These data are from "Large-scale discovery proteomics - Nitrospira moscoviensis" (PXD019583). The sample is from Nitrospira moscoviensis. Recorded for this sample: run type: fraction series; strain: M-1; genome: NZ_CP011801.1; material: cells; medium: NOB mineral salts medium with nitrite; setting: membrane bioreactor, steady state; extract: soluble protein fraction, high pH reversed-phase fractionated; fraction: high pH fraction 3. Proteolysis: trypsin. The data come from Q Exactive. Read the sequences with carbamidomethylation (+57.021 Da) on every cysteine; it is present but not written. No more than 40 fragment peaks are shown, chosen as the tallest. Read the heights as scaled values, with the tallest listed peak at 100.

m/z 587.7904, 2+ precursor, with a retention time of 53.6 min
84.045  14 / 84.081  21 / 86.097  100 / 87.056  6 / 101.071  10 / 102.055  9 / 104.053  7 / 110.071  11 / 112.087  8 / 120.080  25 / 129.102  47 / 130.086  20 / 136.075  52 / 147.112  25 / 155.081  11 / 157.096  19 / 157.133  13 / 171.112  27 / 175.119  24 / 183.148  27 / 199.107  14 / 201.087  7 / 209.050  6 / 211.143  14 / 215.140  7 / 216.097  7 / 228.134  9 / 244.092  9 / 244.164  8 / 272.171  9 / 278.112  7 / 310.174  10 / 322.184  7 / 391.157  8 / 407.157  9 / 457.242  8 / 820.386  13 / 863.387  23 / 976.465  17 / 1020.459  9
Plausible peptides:
- TPLYNEFYK: very high, 99%
Modifications: none
Monoisotopic mass: 1173.5706 Da
Precursor mass error: -3.7 ppm
Share of listed intensity explained: 74%
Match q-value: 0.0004
Protein: HTH luxR-type domain-containing protein (NITMOv2_1813, A0A0K2GBB2)
Location: 114-122
Species: Nitrospira moscoviensis
Order not fixed by the main ion series: T1-P2, Y4-E6
Fragment annotation: 84.045 immonium E-H2O; 84.081 immonium K-NH3; 86.097 immonium L/I; 87.056 immonium N; 102.055 immonium E; 120.080 immonium F; 129.102 y1-H2O; 130.086 y1-NH3; 136.075 immonium Y; 147.112 y1; 171.112 a2; 183.148 int. PL-CO; 199.107 b2; 211.143 int. PL; 216.097 int. NE-CO; 244.092 int. NE; 278.112 int. YN; 310.174 y2; 391.157 int. NEF; 407.157 int. YNE; 457.242 y3; 863.387 y6; 976.465 y7